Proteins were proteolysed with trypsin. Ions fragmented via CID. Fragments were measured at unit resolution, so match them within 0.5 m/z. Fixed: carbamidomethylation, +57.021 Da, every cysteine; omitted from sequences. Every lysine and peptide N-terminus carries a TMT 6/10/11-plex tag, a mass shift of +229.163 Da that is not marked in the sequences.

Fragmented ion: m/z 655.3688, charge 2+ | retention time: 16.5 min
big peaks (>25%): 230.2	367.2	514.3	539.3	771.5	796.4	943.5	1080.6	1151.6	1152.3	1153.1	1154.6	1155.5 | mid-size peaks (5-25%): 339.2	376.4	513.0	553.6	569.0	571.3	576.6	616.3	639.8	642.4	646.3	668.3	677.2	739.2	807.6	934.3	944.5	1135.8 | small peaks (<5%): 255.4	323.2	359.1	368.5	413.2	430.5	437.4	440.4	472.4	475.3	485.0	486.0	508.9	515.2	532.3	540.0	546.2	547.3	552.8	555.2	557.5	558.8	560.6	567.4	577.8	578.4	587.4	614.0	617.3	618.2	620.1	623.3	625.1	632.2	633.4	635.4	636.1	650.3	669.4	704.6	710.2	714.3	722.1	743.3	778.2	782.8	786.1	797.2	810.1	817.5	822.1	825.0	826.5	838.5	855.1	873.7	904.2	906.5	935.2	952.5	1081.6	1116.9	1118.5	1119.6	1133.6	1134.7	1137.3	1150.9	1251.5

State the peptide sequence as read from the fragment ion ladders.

In neutral form, the 2+ precursor at m/z 655.3688 has a mass of 1308.723 Da.

y ions in order from the C-terminus, measured from water plus a proton (19.018):
y1 376.4: +357.4 = K(+229.16)
y2 539.3: +162.9 = Y
y3 668.3: +129.0 = E
y 796.4: +128.1 = a gap consistent with Q, or A + G
y 943.5: +147.1 = F
End of the y ladder to MH+: 366.2 = H with the terminal +229.16

b series, N-terminal end first, starting from the mass of a proton (1.007):
b1 367.2: +366.2 = H with the terminal +229.16
b2 514.3: +147.1 = F
b3 571.3: +57.0 = G
b4 642.4: +71.1 = A
b5 771.5: +129.1 = E
From the last b ion to the whole peptide (MH+, less water): 520.2 = a gap consistent with K(+229.16) + Y

The peptide that matches is HFGAEYK, with a calculated mass of 1308.723 Da.

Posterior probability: 0.99
Assigned peaks: a1 = 339.2; b1 = 367.2; y1 = 376.4; b2 = 514.3; b2 isotope = 515.2; y2 = 539.3; b3 = 571.3; b4 = 642.4; precursor-H2O++ = 646.3; y3 = 668.3; y3 isotope = 669.4; b5 = 771.5; y5 = 796.4; a6 = 906.5; y6 = 943.5; y6 isotope = 944.5